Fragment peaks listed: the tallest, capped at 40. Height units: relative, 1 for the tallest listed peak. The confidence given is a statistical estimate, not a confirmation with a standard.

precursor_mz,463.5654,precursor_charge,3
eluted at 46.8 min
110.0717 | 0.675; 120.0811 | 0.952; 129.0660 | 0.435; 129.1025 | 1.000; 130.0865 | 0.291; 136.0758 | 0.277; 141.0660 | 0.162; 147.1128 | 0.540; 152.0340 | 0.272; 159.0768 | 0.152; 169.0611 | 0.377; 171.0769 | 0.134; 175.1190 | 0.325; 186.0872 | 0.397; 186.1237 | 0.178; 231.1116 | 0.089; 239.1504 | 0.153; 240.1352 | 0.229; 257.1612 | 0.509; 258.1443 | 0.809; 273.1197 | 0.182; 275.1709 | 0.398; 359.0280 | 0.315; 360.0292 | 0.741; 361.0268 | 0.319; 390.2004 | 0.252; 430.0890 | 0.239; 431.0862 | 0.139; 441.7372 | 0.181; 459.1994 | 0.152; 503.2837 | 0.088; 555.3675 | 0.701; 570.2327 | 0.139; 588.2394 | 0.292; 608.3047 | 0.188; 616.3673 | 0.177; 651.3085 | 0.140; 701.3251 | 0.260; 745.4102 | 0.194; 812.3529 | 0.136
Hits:
  GQSSFHELIDQK	confident, 99%
Modifications: none
Chemical formula: C60H93N17O21
Share of listed intensity explained: 54%
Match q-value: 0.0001
Protein match: Beta-galactosidase (LOC101260450, A0A3Q7I5X6)
Residues: 450-461
Protein's organism: Solanum lycopersicum
Precursor neutral mass: 1387.674 Da
Order not shown by the fragments: G1-Q2, S4-F5
Assigned peaks: 147.1128 [y1] | 275.1709 [y2] | 390.2004 [y3] | 503.2837 [y4] | 616.3673 [y5] | 745.4102 [y6] | 441.7372 [y7 2+] | 186.0872 [b2] | 273.1197 [b3] | 129.1025 [y1-H2O] | 130.0865 [y1-NH3] | 257.1612 [y2-H2O] | 258.1443 [y2-NH3] | 169.0611 [b2-NH3] | 459.1994 [internal SSFH] | 110.0717 [imm. H] | 120.0811 [imm. F]

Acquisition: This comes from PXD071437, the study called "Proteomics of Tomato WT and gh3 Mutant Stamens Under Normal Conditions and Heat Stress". The sample was sourced from Solanum lycopersicum. The sample: strain: Micro-Tom; material: stamens from 10 mm floral buds. Enzyme: trypsin. Mass spectrometer: Q Exactive.